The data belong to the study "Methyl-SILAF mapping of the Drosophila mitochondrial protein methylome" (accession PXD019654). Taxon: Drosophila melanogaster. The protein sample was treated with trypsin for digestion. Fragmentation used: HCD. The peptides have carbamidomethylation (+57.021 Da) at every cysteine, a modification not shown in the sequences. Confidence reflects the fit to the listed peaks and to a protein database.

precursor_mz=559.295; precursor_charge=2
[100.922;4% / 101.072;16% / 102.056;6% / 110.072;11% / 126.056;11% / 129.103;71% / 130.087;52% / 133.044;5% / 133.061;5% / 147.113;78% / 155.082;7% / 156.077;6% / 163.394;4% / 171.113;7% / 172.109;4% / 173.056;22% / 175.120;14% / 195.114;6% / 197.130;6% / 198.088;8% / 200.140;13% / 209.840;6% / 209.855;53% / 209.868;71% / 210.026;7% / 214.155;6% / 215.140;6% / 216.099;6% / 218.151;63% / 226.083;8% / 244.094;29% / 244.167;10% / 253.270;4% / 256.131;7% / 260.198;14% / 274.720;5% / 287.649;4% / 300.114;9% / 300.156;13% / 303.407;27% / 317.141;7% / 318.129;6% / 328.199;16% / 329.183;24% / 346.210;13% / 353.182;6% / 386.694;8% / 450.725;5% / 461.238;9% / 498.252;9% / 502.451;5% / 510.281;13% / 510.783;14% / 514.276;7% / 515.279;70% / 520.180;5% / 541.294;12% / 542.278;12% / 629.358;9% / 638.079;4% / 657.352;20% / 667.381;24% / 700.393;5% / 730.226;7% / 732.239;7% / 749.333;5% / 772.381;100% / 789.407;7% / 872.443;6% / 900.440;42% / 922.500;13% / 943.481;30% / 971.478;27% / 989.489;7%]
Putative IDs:
#1 CRLQVDQAK (probable, 95%)
Monoisotopic mass: 1116.5710 Da | Intensity explained: 50% | Cleavages seen: 5 of 8 | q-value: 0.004 | Protein's organism: Drosophila melanogaster | Observed mass: 1116.575 Da
Peaks accounted for: 147.113 (y(1)), 218.151 (y(2)), 346.210 (y(3)), 461.238 (y(4)), 317.141 (b(2)), 657.352 (b(5)), 329.183 (b(5)^2+), 772.381 (b(6)), 386.694 (b(6)^2+), 900.440 (b(7)), 450.725 (b(7)^2+), 971.478 (b(8)), 129.103 (y(1)-H2O), 130.087 (y(1)-NH3), 200.140 (y(2)-H2O), 328.199 (y(3)-H2O), 300.114 (b(2)-NH3), 133.044 (a(1)), 629.358 (a(5)), 872.443 (a(7)), 943.481 (a(8)), 101.072 (imm Q)